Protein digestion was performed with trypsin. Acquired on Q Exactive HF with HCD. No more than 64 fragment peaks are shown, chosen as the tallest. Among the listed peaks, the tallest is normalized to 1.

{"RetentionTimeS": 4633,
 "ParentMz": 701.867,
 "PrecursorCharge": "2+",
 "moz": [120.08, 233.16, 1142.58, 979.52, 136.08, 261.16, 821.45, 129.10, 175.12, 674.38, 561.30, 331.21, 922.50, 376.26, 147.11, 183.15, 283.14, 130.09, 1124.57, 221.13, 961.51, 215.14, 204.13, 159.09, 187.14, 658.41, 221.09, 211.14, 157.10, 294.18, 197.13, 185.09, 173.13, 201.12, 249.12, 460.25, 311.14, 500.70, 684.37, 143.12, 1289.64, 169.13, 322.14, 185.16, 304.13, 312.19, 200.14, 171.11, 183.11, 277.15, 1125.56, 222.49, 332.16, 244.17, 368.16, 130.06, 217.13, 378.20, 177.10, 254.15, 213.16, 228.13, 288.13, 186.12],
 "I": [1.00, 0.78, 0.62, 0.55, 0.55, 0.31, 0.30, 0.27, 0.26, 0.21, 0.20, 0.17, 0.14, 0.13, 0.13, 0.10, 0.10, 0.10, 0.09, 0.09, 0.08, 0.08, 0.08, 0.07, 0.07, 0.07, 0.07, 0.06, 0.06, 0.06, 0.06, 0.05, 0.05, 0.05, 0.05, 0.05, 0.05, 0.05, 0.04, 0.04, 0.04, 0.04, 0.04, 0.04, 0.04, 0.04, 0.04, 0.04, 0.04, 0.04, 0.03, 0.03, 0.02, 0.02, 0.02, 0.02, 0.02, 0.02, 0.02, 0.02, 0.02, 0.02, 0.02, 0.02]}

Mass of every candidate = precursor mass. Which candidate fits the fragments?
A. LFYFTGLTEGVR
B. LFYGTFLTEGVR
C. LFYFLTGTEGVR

Candidate B: LFYGTFLTEGVR. Matched b and y ions by option: 9 for A, 11 for B and 9 for C.

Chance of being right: 99%
Interpreted peaks:
120.08  immonium F
233.16  a2
1142.58  y10
979.52  y9
136.08  immonium Y
261.16  b2
821.45  y7
129.10  internal-GV-CO
175.12  y1
674.38  y6
561.30  y5
331.21  y3
922.50  y8
283.14  internal-FY-CO
1124.57  y10-H2O
221.13  internal-TF-CO
961.51  y9-H2O
215.14  internal-LT
187.14  internal-LT-CO
221.09  internal-YG
157.10  internal-GV
197.13  internal-LT-H2O
249.12  internal-TF
460.25  y4
311.14  internal-FY
1289.64  y11
322.14  internal-YGT
304.13  internal-YGT-H2O
1125.56  y10-NH3
368.16  internal-FYG